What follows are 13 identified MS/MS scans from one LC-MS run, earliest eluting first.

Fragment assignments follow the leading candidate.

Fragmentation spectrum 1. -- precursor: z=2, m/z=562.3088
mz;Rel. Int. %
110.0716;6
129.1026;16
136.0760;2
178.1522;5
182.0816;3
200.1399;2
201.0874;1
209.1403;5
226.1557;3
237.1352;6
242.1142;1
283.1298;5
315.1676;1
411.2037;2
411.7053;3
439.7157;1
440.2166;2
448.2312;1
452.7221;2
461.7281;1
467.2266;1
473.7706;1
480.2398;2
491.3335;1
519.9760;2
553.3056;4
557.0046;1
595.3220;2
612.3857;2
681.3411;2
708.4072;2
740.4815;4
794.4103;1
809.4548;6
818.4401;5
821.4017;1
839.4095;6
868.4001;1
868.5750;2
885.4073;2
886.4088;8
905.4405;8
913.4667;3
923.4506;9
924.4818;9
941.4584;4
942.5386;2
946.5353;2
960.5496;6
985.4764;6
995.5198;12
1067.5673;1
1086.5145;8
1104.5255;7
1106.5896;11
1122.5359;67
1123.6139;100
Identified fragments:
y1: 182.0816
y3: 467.2266
y4: 595.3220
y5: 708.4072
y6: 809.4548
y7: 924.4818
y8: 995.5198
b2: 200.1399
b3: 315.1676
b8: 942.5386
parent-18(2+): 553.3056
parent: 1123.6139
imm. Y: 136.0760
Possible peptides:
  KADTLKERY (probable, 90%)
Chemical formula: C49H82N14O16
Observed mass: 1122.603 Da
Residues whose order the peaks leave open: E7-R8

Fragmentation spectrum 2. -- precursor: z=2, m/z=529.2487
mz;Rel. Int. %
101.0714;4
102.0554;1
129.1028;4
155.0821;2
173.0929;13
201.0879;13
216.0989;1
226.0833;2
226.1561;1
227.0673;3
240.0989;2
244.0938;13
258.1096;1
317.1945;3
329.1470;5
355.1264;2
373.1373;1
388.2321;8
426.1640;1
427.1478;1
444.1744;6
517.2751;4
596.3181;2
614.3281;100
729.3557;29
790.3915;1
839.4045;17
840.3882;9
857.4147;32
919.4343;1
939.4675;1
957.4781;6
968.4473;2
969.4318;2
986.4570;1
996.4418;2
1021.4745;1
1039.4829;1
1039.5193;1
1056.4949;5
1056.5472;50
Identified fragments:
y3: 317.1945
y4: 388.2321
y5: 517.2751
y6: 614.3281
y7: 729.3557
y8: 857.4147
y9: 986.4570
b2: 201.0879
b3: 329.1470
b4: 444.1744
b9: 968.4473
y6-18: 596.3181
y8-18: 839.4045
y8-17: 840.3882
y9-17: 969.4318
b4-18: 426.1640
b4-17: 427.1478
a2: 173.0929
internal QD-28: 216.0989
internal EQ-18: 240.0989
internal QD: 244.0938
internal EQ: 258.1096
internal EQD-18: 355.1264
internal EQD: 373.1373
imm. Q: 101.0714
imm. E: 102.0554
Possible peptides:
  AEQDPEARAA (confident, 99%)
Chemical formula: C42H68N14O18
Observed mass: 1056.483 Da
Residues whose order the peaks leave open: R8-A9

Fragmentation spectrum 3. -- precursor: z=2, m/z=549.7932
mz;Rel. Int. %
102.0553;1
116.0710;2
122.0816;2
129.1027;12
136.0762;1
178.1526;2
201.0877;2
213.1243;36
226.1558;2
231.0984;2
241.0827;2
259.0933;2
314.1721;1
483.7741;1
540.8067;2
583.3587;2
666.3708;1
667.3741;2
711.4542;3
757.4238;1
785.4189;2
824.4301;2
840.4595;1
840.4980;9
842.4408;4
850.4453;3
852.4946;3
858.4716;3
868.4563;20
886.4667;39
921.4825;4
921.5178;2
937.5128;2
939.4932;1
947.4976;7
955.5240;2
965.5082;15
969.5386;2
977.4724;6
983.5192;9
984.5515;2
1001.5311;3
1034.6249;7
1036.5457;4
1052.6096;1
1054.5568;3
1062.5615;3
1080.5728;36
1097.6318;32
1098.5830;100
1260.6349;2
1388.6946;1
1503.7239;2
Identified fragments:
y1: 116.0710
y2: 213.1243
y3: 314.1721
y5: 583.3587
y6: 711.4542
y7: 840.4980
y8: 969.5386
b2: 259.0933
b6: 785.4189
b7: 886.4667
b8: 983.5192
b2-18: 241.0827
b7-18: 868.4563
b8-18: 965.5082
a1: 102.0553
a2: 231.0984
a6: 757.4238
a7: 858.4716
a8: 955.5240
parent: 1098.5830
Possible peptides:
  EEEKRLTPP (confident, 99%)
Chemical formula: C47H79N13O17
Observed mass: 1097.572 Da
Residues whose order the peaks leave open: R5-L6

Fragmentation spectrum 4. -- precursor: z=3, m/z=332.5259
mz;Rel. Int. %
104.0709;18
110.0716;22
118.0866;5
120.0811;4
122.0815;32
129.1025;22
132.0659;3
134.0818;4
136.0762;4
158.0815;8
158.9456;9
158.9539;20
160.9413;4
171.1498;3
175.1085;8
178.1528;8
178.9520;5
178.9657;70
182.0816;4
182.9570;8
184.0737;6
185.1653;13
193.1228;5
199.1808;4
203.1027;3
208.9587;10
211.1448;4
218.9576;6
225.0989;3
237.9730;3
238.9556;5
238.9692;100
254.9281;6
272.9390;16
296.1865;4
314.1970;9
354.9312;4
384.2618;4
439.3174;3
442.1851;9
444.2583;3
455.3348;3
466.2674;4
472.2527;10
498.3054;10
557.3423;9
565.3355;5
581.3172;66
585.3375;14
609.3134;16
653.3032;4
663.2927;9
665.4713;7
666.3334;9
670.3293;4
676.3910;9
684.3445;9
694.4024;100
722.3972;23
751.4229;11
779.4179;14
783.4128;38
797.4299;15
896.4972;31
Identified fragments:
y1: 118.0866
y2: 175.1085
y6: 670.3293
y7: 783.4128
y8: 896.4972
y6-17: 653.3032
a2: 185.1653
imm. H: 110.0716
Possible peptides:
  VILRDSHGV (probable, 90%)
Chemical formula: C43H74N14O13
Observed mass: 994.556 Da
Residues whose order the peaks leave open: R4-H7

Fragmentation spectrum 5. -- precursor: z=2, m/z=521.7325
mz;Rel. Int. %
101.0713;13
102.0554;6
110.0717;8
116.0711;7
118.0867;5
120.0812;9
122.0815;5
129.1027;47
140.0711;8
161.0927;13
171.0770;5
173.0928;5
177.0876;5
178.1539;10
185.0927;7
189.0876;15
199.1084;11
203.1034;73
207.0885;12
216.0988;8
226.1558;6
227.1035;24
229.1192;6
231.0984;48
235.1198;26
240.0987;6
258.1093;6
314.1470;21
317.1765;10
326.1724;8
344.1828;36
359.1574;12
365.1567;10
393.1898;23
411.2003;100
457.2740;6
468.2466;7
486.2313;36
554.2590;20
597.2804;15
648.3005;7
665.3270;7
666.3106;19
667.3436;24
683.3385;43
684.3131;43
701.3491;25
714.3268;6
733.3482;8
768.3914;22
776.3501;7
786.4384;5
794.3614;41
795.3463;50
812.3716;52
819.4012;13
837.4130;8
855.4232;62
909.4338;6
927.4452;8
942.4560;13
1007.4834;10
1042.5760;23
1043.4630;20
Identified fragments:
y2: 177.0876
y3: 314.1470
y4: 411.2003
y5: 597.2804
y6: 684.3131
y7: 812.3716
b2: 231.0984
b3: 359.1574
y4-18: 393.1898
y7-18: 794.3614
y7-17: 795.3463
a2: 203.1034
internal QS: 216.0988
internal PH: 235.1198
internal EQ-18: 240.0987
internal EQ: 258.1093
imm. Q: 101.0713
imm. E: 102.0554
imm. H: 110.0717
Possible peptides:
  TEQSWPHSA (confident, 99%)
Chemical formula: C45H63N13O16
Observed mass: 1041.450 Da
Residues whose order the peaks leave open: T1-E2, S8-A9

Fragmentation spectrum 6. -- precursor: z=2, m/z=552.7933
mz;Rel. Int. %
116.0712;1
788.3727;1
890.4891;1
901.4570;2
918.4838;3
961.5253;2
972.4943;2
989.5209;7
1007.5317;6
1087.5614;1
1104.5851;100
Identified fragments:
y1: 116.0712
b7: 918.4838
b8: 989.5209
b6-17: 788.3727
b7-17: 901.4570
b8-17: 972.4943
a7: 890.4891
a8: 961.5253
parent: 1104.5851
Possible peptides:
  RERESFLAP (probable, 90%)
Chemical formula: C48H77N15O15
Observed mass: 1103.572 Da
Residues whose order the peaks leave open: R1-L7

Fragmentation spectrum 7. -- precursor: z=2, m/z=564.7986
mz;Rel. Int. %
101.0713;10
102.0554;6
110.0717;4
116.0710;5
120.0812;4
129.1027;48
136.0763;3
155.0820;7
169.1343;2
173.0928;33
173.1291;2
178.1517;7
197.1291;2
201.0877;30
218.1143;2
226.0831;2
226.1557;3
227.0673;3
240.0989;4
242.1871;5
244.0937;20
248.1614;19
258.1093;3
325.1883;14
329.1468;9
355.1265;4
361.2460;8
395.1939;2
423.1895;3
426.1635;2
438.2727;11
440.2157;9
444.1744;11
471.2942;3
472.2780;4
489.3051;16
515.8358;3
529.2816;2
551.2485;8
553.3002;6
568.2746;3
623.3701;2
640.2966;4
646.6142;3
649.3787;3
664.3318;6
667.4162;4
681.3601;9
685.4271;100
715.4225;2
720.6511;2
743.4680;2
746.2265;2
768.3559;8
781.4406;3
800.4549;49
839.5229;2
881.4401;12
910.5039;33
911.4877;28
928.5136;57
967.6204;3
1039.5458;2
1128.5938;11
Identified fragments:
y2: 248.1614
y3: 361.2460
y4: 489.3051
y6: 685.4271
y7: 800.4549
y8: 928.5136
y9(2+): 529.2816
b2: 201.0877
b3: 329.1468
b4: 444.1744
b6: 640.2966
b7: 768.3559
b8: 881.4401
y1-18: 102.0554
y4-18: 471.2942
y4-17: 472.2780
y6-18: 667.4162
y8-18: 910.5039
y8-17: 911.4877
y9-18: 1039.5458
b4-18: 426.1635
a2: 173.0928
parent: 1128.5938
internal PV-28: 169.1343
internal PV: 197.1291
internal EQ-18: 240.0989
internal LK: 242.1871
internal QD: 244.0937
internal EQ: 258.1093
internal PVQ: 325.1883
internal PVQL: 438.2727
internal QDPV: 440.2157
imm. Q: 101.0713
Possible peptides:
  AEQDPVQLKT (confident, 99%)
Chemical formula: C48H81N13O18
Observed mass: 1127.583 Da
Residues whose order the peaks leave open: P5-V6, K9-T10

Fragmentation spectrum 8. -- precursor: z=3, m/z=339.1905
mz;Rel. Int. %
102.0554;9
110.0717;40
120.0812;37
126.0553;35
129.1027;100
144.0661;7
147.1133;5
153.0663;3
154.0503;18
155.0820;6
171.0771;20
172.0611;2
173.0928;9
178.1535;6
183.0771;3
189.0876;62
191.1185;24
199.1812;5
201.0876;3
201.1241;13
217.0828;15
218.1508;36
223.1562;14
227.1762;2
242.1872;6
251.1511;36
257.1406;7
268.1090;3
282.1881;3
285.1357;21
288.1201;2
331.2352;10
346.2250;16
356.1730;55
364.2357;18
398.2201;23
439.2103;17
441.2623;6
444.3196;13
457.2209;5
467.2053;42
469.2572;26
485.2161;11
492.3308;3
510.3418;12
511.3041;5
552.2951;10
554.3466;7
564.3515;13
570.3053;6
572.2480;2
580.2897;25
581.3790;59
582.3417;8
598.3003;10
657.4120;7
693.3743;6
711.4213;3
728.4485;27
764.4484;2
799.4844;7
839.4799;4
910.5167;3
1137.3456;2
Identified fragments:
y2: 218.1508
y3: 331.2352
y4: 444.3196
y5: 581.3790
y6: 728.4485
y7: 799.4844
b2: 217.0828
b3: 288.1201
b5: 572.2480
y2-17: 201.1241
y5-17: 564.3515
y6-17: 711.4213
y8-18: 910.5167
a2: 189.0876
internal AFH: 356.1730
internal HLI: 364.2357
internal FHL: 398.2201
internal AFHL: 469.2572
internal EAFH: 485.2161
internal HLIK: 492.3308
internal FHLI: 511.3041
imm. E: 102.0554
imm. H: 110.0717
imm. F: 120.0812
Possible peptides:
  SEAFHLIKA (confident, 99%)
Chemical formula: C47H74N12O13
Observed mass: 1014.550 Da
Residues whose order the peaks leave open: S1-E2, K8-A9

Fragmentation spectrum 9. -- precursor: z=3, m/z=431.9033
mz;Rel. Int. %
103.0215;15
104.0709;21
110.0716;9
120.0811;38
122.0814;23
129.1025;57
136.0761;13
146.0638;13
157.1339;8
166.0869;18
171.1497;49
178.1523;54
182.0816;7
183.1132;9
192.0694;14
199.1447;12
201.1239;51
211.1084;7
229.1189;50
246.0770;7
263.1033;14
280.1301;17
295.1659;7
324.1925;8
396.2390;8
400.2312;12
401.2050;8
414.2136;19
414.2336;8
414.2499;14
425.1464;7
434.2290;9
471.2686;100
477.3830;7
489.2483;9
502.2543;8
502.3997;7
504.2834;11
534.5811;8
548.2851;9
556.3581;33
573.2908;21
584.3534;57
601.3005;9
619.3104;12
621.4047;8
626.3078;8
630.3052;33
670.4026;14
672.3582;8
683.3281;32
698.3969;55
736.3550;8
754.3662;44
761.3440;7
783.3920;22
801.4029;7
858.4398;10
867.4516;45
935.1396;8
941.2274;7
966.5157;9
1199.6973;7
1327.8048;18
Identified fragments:
y1: 182.0816
y2: 295.1659
y4: 489.2483
y5: 626.3078
y6: 683.3281
y7: 754.3662
y8: 867.4516
y8(2+): 434.2290
y9: 966.5157
y10(2+): 548.2851
b2: 199.1447
y3-18: 414.2136
a2: 171.1497
imm. H: 110.0716
imm. Y: 136.0761
Possible peptides:
  VVEVLAGHGHLY (confident, 99%)
Chemical formula: C60H92N16O16
Observed mass: 1292.688 Da
Residues whose order the peaks leave open: G9-H10

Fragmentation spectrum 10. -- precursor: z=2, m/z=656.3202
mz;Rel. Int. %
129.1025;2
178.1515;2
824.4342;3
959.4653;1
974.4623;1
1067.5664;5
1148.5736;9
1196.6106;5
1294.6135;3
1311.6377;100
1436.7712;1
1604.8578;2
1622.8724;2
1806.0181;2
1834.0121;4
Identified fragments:
y6: 824.4342
y8: 1067.5664
y9: 1196.6106
b8: 974.4623
parent: 1311.6377
Possible peptides:
  DESRPLFERY (probable, 90%)
Chemical formula: C58H86N16O19
Observed mass: 1310.626 Da
Residues whose order the peaks leave open: S3-R4, P5-E8, R9-Y10

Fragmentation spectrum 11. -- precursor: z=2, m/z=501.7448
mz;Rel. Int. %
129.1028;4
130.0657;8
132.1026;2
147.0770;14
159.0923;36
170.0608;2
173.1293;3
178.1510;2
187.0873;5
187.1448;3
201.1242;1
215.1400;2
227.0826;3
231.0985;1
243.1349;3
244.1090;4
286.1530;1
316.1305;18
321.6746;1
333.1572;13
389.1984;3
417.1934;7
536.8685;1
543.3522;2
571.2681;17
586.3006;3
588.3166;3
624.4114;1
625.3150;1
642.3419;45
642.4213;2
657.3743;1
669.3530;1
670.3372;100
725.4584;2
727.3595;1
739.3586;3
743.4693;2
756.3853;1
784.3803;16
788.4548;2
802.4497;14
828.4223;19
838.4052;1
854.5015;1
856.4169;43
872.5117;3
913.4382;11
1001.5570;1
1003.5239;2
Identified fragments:
y2: 147.0770
y3: 333.1572
y6: 586.3006
b2: 286.1530
b3: 417.1934
b5: 571.2681
b6: 670.3372
b7: 856.4169
b8: 913.4382
b7-18: 838.4052
a3: 389.1984
a6: 642.3419
a7: 828.4223
internal WG: 244.1090
imm. W: 159.0923
Possible peptides:
  REMPGVWGA (confident, 99%)
Chemical formula: C44H67N13O12S
Observed mass: 1001.475 Da
Residues whose order the peaks leave open: R1-E2, P4-G5
Further peaks fit a co-eluting peptide: KLVTTVTEI, 2+, precursor 502.31. Ions: y1 132.1026, b5 543.3522, b6 642.4213, b7 743.4693, b8 872.5117

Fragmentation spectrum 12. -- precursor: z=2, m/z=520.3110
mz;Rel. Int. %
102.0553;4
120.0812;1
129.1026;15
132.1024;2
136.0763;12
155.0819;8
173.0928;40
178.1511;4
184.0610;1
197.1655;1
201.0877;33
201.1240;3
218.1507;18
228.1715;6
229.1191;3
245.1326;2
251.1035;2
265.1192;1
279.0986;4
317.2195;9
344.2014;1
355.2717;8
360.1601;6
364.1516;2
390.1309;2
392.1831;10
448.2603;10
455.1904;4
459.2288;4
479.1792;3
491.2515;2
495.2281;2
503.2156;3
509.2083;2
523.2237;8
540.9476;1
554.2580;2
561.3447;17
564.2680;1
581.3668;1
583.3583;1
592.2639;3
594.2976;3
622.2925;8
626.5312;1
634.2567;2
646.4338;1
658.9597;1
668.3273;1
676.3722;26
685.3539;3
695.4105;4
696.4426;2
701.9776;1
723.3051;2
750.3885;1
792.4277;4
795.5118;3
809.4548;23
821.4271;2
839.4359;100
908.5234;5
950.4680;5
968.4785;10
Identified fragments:
y1: 132.1024
y6: 685.3539
b3: 355.2717
b5: 581.3668
b6: 695.4105
b7: 809.4548
b8: 908.5234
y6-17: 668.3273
b4-17(2+): 218.1507
b7-17: 792.4277
imm. E: 102.0553
Possible peptides:
  KLLPENNVL (probable, 90%)
Chemical formula: C47H82N12O14
Observed mass: 1038.607 Da
Residues whose order the peaks leave open: K1-L3, P4-E5
Further peaks fit a co-eluting peptide: AEYDLMVKA, 2+, precursor 520.26. Ions: b2 201.0877, y3 317.2195, b3 364.1516, y4 448.2603, b4 479.1792, y5 561.3447, b5 592.2639, y6 676.3722, b6 723.3051, y7 839.4359, b8 950.4680, y8 968.4785

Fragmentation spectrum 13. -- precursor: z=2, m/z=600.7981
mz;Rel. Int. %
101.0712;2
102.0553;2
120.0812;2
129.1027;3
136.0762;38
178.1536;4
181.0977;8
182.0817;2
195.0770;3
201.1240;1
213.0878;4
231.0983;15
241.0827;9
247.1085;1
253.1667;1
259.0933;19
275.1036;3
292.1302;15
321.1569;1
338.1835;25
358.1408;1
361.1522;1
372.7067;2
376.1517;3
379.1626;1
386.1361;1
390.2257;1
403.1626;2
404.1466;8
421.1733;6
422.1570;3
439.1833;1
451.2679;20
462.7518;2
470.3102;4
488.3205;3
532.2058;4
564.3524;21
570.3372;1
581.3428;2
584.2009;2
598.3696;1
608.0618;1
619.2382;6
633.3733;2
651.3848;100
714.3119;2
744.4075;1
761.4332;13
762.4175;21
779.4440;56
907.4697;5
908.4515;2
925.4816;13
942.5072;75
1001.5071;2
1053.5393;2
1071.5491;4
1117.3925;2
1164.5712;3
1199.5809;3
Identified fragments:
y1: 182.0817
y2: 338.1835
y3: 451.2679
y4: 564.3524
y5: 651.3848
y6: 779.4440
y6(2+): 390.2257
y7: 942.5072
y8: 1071.5491
b2: 259.0933
b3: 422.1570
y2-17: 321.1569
y5-18: 633.3733
y6-18: 761.4332
y6-17: 762.4175
y7-17: 925.4816
y7-18(2+): 462.7518
y8-18: 1053.5393
b2-18: 241.0827
b3-18: 404.1466
b4-18: 532.2058
b5-18: 619.2382
b8-18: 1001.5071
a1: 102.0553
a2: 231.0983
internal SL: 201.1240
internal YQ: 292.1302
internal YQS-18: 361.1522
internal YQS: 379.1626
internal EYQ-18: 403.1626
internal EYQ: 421.1733
internal SLIR: 470.3102
imm. Q: 101.0712
imm. Y: 136.0762
Possible peptides:
  EEYQSLIRY (confident, 99%)
Chemical formula: C54H81N13O18
Observed mass: 1199.582 Da
Residues whose order the peaks leave open: none

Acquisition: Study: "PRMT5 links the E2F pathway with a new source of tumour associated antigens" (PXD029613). Origin (species): Homo sapiens. Immunopeptidomics of HLA class I peptides from HCT116 colon cancer cells treated with the PRMT5 inhibitor T1-44 or DMSO vehicle. The aim is to find retained-intron-derived peptides presented on MHC class I after PRMT5 inhibition. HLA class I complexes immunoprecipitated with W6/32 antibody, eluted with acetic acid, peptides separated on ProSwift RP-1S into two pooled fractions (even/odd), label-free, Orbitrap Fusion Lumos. Recorded for this sample: strain: HCT116; material: colon cancer cells. Proteolytic digestion was not part of the sample preparation. Measurements were performed with Orbitrap Fusion Lumos as the instrument.